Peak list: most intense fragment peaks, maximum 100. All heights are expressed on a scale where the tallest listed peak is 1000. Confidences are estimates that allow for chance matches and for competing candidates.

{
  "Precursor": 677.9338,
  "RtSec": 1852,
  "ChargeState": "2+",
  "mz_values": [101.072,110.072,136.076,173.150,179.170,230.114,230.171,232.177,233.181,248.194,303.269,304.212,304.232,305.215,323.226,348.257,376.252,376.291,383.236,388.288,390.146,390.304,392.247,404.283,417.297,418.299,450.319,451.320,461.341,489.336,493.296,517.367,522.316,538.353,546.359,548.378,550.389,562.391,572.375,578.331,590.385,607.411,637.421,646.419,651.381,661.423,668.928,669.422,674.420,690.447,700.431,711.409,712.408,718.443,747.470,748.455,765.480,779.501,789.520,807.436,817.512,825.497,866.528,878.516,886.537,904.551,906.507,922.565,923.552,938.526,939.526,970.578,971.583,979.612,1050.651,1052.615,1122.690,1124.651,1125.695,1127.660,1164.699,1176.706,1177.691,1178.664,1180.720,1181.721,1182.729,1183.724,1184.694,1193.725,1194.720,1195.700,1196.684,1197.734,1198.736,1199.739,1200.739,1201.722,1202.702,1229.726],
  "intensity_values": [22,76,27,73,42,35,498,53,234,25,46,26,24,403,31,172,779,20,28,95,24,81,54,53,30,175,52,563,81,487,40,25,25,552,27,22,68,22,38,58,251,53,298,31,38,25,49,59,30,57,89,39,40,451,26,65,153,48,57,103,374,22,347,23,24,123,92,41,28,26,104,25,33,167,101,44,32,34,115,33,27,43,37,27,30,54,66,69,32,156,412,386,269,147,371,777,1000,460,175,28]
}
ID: (tmtpro)-AITQVSK(tmtpro)
Estimated probability: 0.50
Could also be: (tmtpro)-ALTQVSK(tmtpro) - 0.50
Fragment annotation, assuming the first: 101.072 -> imm. Q, 305.215 -> whole tag, 348.257 -> a1, 376.252 -> b1, 451.320 -> y1, 461.341 -> a2, 489.336 -> b2, 538.353 -> y2, 562.391 -> a3, 572.375 -> b3-H2O, 590.385 -> b3, 637.421 -> y3, 668.928 -> parent-H2O 2+, 669.422 -> parent-NH3 2+, 690.447 -> a4, 700.431 -> b4-H2O, 718.443 -> b4, 747.470 -> y4-H2O, 748.455 -> y4-NH3, 765.480 -> y4, 789.520 -> a5, 817.512 -> b5, 866.528 -> y5, 886.537 -> b6-H2O, 904.551 -> b6, 979.612 -> y6

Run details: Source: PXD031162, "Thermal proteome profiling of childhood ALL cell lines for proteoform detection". This one is from Homo sapiens. Sample conditions: material: cells; health: childhood B cell precursor acute lymphoblastic leukemia; extract: soluble protein after heat treatment; fraction: 56. The proteins had been digested by trypsin. MS/MS on Q Exactive HF, fragmentation by HCD.